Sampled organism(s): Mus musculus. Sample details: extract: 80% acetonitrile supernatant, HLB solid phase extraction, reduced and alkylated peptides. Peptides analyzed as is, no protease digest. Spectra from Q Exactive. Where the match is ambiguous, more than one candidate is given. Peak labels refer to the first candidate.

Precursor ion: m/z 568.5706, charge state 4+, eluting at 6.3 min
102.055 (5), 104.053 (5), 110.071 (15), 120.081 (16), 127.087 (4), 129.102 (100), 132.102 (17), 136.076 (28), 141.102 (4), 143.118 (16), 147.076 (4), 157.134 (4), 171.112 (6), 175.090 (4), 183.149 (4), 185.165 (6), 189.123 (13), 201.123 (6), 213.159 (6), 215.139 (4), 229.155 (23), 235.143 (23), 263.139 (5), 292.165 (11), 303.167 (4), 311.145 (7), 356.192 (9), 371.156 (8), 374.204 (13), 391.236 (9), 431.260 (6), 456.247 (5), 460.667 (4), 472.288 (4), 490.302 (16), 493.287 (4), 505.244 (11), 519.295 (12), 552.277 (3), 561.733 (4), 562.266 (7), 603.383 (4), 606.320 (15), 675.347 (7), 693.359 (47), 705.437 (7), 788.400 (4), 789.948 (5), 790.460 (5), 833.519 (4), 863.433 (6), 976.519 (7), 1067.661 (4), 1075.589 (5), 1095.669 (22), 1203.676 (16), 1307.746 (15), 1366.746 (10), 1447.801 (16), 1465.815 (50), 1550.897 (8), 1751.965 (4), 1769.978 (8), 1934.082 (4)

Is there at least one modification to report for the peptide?
No reportable modification.

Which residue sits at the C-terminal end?
L/I, leucine or isoleucine.

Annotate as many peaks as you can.
ion	m/z
y1 +I	132.10
y2 +G	189.12
y5 +KAM	519.30
y7 +SS	693.36
b2 +VY	263.14
b3 +K	391.24
b4 +V	490.30
b5 +L	603.38
b9	1095.67
b11 +PD	1307.75
b13 +TG	1465.82
b14 2+ +I	789.95
y2-H2O	171.11
y7-H2O	675.35
b3-NH3	374.20
b4-H2O	472.29
b13-H2O	1447.80
b18-H2O	1934.08
a2	235.14
internal VL-CO	185.17
internal IS	201.12
internal VL	213.16
internal YK	292.17
internal SSK	303.17
internal PDTG	371.16
internal KQVH	493.29
immonium M	104.05
immonium H	110.07
immonium Y	136.08

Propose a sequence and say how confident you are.
VYKVLKQVHPDTGISSKAMGI, probability 99%

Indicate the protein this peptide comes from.
H2B.U histone 2 (H2bu2, Q9D2U9), residues 42 to 62 (shared; other genes: 14).

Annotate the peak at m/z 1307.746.
The peak at m/z 1307.746 is b11: the first 11 residues (VYKVLKQVHPD), charge 1+.

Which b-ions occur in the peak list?
b2, b3, b4, b5, b9, b11, b13 and b14.

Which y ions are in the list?
y1, y2, y5 and y7.